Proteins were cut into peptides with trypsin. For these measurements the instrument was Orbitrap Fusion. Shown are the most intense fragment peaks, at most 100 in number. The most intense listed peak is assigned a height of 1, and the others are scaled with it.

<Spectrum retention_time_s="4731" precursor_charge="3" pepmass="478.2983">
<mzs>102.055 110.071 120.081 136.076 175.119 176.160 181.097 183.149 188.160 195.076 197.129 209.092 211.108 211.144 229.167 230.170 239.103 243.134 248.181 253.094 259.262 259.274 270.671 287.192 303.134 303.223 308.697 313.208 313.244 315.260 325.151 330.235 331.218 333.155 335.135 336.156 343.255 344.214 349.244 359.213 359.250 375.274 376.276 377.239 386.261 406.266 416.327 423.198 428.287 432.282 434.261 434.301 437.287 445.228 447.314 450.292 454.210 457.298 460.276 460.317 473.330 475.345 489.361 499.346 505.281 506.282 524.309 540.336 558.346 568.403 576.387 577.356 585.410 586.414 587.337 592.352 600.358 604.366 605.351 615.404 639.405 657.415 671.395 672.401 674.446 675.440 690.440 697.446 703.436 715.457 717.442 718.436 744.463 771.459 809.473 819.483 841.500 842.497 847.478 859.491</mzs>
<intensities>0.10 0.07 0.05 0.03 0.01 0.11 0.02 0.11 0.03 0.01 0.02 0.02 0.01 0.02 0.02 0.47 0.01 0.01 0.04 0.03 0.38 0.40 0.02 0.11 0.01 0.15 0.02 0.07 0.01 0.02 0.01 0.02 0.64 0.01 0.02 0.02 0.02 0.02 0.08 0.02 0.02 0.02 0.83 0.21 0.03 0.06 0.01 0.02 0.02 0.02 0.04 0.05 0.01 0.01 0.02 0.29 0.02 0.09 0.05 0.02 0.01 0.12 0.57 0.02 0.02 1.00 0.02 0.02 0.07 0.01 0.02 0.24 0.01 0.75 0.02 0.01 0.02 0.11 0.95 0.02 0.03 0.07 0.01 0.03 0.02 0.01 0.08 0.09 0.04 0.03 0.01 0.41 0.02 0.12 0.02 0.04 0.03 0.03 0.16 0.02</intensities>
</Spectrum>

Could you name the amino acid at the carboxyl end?
The residue is lysine (K).

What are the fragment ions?
Imm-E at 102.055, Imm-F at 120.081, int PL-CO at 183.149, int PL at 211.144, tag ion at 230.170, int LE at 243.134, a1 at 349.244, y1-NH3 at 359.250, y1 at 376.276, b1 at 377.239, y2 at 489.361, b2 at 506.282, y3-H2O at 568.403, a3 at 577.356, y3 at 586.414, b3-H2O at 587.337, b3 at 605.351, a4 at 690.440, y4-H2O at 697.446, y4 at 715.457, b4 at 718.436, a5 at 819.483, b5 at 847.478

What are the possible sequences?
#1 (tmt)-FEVLEPLK(tmt)	near certain

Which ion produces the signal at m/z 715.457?
The signal at m/z 715.457 is annotated y4: the last 4 residues (EPLK), charge 1+.